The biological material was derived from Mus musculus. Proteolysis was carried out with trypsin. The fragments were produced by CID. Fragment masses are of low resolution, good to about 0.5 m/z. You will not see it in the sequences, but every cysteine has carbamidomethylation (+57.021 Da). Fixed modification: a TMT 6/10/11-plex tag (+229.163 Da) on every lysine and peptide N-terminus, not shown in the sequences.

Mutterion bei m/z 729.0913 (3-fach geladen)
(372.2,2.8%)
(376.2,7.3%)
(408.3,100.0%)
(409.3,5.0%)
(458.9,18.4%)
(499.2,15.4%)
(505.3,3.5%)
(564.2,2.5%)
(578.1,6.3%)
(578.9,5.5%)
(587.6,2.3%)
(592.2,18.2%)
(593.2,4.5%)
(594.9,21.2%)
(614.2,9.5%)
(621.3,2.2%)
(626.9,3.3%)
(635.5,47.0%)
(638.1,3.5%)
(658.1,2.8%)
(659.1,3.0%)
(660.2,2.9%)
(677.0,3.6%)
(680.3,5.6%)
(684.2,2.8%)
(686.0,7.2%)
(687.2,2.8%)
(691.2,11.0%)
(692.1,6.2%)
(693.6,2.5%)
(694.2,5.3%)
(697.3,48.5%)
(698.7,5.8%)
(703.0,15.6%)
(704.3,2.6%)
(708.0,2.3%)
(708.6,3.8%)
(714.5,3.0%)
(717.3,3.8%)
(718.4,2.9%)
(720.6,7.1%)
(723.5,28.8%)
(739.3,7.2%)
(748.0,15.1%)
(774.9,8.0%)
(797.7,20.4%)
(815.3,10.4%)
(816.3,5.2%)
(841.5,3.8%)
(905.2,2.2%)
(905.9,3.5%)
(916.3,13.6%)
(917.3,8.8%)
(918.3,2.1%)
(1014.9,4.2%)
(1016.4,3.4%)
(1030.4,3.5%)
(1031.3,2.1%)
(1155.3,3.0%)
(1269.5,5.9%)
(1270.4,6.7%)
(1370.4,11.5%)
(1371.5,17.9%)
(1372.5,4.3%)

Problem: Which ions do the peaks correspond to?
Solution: y(1) = 376.2, y(2) = 505.3, y(3) = 592.2, y(4) = 691.2, y(6) = 916.3, y(6) 2+ = 458.9, y(7) = 1030.4, y(10) = 1370.4, b(3) = 815.3, b(3) 2+ = 408.3, b(6) 2+ = 578.1, b(7) = 1269.5, b(7) 2+ = 635.5, b(9) 2+ = 748.0, b(10) 2+ = 797.7, y(3) isotope = 593.2, y(4) isotope = 692.1, b(3) isotope = 816.3, y(6) isotope = 917.3, y(7) isotope = 1031.3

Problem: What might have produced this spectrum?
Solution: {"KLDPGWNPQVSEK": 0.99}

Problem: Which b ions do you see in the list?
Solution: b3, b6, b7, b9 and b10.